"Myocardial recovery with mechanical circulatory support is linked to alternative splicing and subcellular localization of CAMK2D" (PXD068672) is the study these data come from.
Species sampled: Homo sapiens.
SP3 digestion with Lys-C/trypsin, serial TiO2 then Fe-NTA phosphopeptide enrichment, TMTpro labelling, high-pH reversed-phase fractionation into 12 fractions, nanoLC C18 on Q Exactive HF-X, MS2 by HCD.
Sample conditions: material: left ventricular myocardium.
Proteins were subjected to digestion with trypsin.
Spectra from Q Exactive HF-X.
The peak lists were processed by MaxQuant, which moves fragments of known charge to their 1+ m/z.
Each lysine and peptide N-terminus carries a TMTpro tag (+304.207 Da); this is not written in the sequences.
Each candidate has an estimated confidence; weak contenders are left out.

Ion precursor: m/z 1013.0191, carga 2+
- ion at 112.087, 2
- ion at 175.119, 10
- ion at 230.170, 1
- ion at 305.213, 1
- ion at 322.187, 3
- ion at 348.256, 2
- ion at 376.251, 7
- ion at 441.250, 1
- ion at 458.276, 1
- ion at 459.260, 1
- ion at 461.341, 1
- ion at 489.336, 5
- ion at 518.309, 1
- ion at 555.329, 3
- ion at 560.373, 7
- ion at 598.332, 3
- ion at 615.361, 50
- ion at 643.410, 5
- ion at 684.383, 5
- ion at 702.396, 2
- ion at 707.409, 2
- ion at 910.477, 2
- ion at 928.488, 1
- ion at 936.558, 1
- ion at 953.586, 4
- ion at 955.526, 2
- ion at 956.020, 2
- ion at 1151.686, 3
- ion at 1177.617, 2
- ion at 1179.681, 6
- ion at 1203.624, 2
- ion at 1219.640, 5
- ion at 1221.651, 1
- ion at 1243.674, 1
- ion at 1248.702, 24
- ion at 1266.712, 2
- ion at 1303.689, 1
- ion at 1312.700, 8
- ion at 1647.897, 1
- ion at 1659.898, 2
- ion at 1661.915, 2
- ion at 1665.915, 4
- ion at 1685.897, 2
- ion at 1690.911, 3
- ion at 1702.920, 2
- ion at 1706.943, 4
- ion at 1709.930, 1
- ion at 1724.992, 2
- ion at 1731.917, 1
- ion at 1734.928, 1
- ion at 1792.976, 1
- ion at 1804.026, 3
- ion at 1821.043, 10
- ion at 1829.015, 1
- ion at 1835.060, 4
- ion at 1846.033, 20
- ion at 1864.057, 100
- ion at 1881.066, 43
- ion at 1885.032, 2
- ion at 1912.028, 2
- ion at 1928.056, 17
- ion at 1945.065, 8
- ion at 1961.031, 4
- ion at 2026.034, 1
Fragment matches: {"112.087": "imm(R-NH3)", "175.119": "y1", "305.213": "intact tag", "322.187": "y2", "348.256": "a1", "376.251": "b1", "441.250": "int(PPVF)", "461.341": "a2", "489.336": "b2", "518.309": "y4", "560.373": "b3", "598.332": "y5-NH3", "615.361": "y5", "643.410": "b4-CH4SO", "684.383": "y6-H3PO4", "707.409": "b4", "910.477": "y8-H3PO4", "953.586": "b7-CH4SO", "1179.681": "b9-CH4SO", "1243.674": "b9", "1312.700": "b10-H3PO4"}
Leading candidate: ALAM(+15.99)PGRPES(+79.97)PPVFR
Estimated probability: 99%
Elemental formula: C81[13C]7H143N22[15N]2O26PS; Mass error: -0.1 ppm; Explained intensity: 30%; Cleavages seen: 9 of 14; Protein: KN motif and ankyrin repeat domain-containing protein 2 (KANK2, Q63ZY3); Protein positions: 366-380; Protein's organism: Homo sapiens; Order not fixed by the main ion series: P5-E9, P12-V13